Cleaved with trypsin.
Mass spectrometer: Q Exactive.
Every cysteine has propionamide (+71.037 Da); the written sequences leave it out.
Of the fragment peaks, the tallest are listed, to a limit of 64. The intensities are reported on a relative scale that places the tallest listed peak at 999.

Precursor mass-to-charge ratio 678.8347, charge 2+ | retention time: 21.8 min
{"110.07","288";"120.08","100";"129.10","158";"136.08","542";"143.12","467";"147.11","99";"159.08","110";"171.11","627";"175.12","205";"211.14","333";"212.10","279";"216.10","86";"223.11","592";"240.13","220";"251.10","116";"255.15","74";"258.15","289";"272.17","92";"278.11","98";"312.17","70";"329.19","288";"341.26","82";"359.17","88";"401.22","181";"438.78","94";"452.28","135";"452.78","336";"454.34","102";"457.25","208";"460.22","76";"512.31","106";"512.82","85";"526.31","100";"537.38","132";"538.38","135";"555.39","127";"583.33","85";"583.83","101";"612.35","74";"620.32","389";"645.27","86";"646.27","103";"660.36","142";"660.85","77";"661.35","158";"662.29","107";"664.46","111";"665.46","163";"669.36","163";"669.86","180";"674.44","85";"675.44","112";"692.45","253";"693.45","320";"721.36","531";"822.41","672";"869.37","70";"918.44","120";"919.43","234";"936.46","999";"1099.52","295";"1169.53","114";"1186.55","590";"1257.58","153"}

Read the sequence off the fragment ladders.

The 2+ precursor at m/z 678.8347 corresponds to a neutral mass of 1355.655 Da.

y-ion series, C-terminus onward, starting at 19.018 (water plus a proton):
y1 175.12: +156.10 = R
y2 272.17: +97.05 = P
y3 329.19: +57.02 = G
y4 457.25: +128.06 = Q
y5 620.32: +163.07 = Y
y6 721.36: +101.04 = T
y7 822.41: +101.05 = T
y8 936.46: +114.05 = N
y9 1099.52: +163.06 = Y
y10 1186.55: +87.03 = S
y11 1257.58: +71.03 = A
Mass difference, last y ion to MH+: 99.08 = V

Stepping through the b ions from the N-terminus, beginning from a proton (1.007):
b2 171.11: +170.10 = a gap consistent with A + V, or G + L/I
b3 258.15: +87.04 = S

The matched sequence, VASYNTTYQGPR, has a theoretical mass of 1355.647 Da.

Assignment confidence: 0.99
Interpreted peaks:
y1 175.12
y2 272.17
y3 329.19
y4 457.25
y5 620.32
y6 721.36
y7 822.41
y8 936.46
y9 1099.52
y10 1186.55
y11 1257.58
b2 171.11
b3 258.15
y2-17 255.15
y3-17 312.17
y8-18 918.44
y8-17 919.43
y8-17(2+) 460.22
y10-17 1169.53
b3-18 240.13
a2 143.12
int(AS) 159.08
int(NT) 216.10
int(SY-28) 223.11
int(SY) 251.10
int(YN) 278.11
imm. Y 136.08